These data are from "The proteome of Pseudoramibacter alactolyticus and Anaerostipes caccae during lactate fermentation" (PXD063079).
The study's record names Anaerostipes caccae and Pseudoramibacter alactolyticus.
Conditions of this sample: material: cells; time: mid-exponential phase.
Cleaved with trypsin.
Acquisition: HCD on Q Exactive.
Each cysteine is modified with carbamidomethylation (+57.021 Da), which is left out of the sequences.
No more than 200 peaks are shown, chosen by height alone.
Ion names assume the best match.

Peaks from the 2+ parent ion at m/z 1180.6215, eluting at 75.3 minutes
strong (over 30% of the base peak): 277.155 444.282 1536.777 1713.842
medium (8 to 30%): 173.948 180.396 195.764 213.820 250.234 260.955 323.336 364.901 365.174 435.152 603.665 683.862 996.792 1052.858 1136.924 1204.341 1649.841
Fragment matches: 444.282: y4 | 1536.777: y13 | 1649.841: y14 | 277.155: b2
Peptide call: YLYASLISDYLNCNLIPSIK, 0.60; or other, 0.40
Observed mass: 2359.228 Da